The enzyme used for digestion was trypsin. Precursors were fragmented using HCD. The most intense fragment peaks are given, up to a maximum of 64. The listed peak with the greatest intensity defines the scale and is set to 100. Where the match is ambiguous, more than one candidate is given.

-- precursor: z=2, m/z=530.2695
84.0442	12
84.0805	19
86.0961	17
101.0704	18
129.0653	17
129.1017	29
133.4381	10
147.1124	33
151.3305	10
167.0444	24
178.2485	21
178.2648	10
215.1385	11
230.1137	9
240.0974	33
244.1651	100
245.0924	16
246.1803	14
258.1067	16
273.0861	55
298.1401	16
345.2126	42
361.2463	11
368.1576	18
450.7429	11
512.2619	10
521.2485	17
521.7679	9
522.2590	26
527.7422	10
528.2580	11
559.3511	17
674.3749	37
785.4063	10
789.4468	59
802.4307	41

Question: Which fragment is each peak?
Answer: y2 (244.1651), y3 (345.2126), y7 (802.4307), y6 (674.3749), y1 (147.1124), b2-H2O (240.0974), y1-H2O (129.1017), K-NH3 immonium (84.0805), b3-H2O (368.1576), Q immonium (101.0704), L/I immonium (86.0961), y5 (559.3511), b2 (258.1067), E-H2O immonium (84.0442), int(TL) (215.1385), y7-NH3 (785.4063), a2 (230.1137)

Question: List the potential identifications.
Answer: EQQDTLTPK [firm, 99%]

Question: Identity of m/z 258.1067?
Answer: The ion b2 gives the peak at m/z 258.1067; it corresponds to the first 2 residues (EQ), charge 1+.

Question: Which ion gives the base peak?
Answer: That's y2 at m/z 244.1651, in other words the last 2 residues (PK), charge 1+.

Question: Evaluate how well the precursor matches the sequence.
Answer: m/z (calc) = 530.2695; error = 0.0 ppm.